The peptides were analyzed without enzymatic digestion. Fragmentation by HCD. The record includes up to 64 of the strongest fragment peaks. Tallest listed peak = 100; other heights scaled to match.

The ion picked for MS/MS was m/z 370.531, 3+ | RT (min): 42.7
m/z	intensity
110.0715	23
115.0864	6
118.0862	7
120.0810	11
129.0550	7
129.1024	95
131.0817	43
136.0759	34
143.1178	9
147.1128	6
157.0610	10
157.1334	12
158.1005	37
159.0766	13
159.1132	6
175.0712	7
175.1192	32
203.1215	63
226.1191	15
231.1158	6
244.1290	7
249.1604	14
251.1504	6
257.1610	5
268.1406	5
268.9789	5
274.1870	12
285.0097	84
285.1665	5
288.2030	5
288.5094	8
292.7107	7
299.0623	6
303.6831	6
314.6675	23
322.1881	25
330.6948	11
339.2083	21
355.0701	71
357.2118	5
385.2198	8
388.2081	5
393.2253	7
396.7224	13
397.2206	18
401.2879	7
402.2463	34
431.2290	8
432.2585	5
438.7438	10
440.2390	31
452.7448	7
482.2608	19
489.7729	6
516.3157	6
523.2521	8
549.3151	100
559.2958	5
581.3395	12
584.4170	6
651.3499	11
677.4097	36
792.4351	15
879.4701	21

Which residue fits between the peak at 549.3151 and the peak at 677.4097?
It works out to 128.0946, which fits lysine (K) (residue mass 128.0950).

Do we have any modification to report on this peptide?
No.

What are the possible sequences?
MVSDKFQVR
Est. probability: 99%
Alternatives: none

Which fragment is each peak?
immonium F (120.08), y1 (175.12), a2 (203.12), b2 (231.12), y2-17 (257.16), y2 (274.19), y5-17^2 (330.69), y5^2 (339.21), y3-17 (385.22), y6-17^2 (388.21), y6^2 (396.72), y3 (402.25), y7-18^2 (431.23), y7^2 (440.24), y8^2 (489.77), y4 (549.32), y5 (677.41), y6 (792.44), y7 (879.47)

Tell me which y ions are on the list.
y1, y2, y3, y4, y5, y6, y7 and y8.